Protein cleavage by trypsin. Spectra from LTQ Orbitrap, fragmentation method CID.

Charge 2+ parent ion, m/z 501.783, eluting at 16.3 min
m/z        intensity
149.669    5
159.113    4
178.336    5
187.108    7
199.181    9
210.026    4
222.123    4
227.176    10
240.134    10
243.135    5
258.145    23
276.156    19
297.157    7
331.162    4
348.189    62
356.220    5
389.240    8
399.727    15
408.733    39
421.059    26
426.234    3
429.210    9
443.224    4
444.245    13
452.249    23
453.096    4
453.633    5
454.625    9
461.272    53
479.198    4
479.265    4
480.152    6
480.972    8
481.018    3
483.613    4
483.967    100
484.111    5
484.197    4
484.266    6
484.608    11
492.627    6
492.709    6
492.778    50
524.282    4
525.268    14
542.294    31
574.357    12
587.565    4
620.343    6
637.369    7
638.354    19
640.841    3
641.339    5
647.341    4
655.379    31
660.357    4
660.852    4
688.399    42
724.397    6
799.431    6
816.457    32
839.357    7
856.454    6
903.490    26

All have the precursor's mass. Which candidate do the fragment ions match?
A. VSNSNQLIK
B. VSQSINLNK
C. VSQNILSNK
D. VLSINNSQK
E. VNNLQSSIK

C, that is, VSQNILSNK.

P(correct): 0.99
Ion assignments: {"y3": 348.189, "y4": 461.272, "y5": 574.357, "y6": 688.399, "y7": 816.457, "y7²⁺": 408.733, "y8": 903.490, "y8²⁺": 452.249, "b2": 187.108, "b4": 429.210, "b5": 542.294, "b6": 655.379, "b8": 856.454, "y3-NH3": 331.162, "y4-NH3": 444.245, "y7-NH3": 799.431, "y7-H2O²⁺": 399.727, "b3-H2O": 297.157, "b5-H2O": 524.282, "b5-NH3": 525.268, "b6-H2O": 637.369, "b6-NH3": 638.354, "b7-H2O": 724.397, "a2": 159.113, "prec-H2O²⁺": 492.778, "IL-CO internal": 199.181, "IL internal": 227.176, "SQNI internal": 443.224}